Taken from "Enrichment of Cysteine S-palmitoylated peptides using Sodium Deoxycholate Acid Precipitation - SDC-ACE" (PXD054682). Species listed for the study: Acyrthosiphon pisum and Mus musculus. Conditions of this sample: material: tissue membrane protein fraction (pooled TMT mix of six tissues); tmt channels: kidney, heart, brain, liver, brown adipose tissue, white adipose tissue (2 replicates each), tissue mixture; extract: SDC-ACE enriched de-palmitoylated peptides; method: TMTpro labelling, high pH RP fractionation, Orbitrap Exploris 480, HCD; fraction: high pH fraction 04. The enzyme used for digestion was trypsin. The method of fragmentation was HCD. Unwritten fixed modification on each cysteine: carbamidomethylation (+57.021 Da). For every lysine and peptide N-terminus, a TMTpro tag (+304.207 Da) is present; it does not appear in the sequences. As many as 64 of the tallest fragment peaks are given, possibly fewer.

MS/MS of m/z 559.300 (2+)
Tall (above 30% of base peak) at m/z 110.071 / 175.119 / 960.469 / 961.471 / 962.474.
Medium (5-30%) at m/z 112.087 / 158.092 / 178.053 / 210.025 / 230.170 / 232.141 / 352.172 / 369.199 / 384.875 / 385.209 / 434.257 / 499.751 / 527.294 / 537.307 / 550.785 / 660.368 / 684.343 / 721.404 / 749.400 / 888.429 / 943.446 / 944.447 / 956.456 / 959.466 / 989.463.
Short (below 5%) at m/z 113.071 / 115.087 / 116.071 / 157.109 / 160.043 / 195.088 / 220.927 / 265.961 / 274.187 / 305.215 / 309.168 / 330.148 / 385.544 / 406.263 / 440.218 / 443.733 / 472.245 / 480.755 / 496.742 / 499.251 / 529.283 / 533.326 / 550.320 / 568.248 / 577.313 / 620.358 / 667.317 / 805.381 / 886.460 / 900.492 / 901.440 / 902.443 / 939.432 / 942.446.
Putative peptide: EVSEHGR - 99%
Modifications: only the fixed ones; Elemental formula: C40[13C]7H77N13[15N]2O16; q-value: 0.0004; Neutral mass: 1116.585 Da; Order taken from the database: none
Peak identities:
mz,ion
110.071,imm(H)
175.119,y1+
369.199,y3+
749.400,b4+
684.343,y6+
434.257,b1+
112.087,imm(R-NH3)
550.785,precursor-NH3++
352.172,y3-NH3+
721.404,a4+
158.092,y1-NH3+
232.141,y2+
620.358,b3+
568.248,y5-NH3+
443.733,b5++
533.326,b2+
667.317,y6-NH3+
157.109,y1-H2O+
406.263,a1+
305.215,tag ion
472.245,b6++
886.460,b5+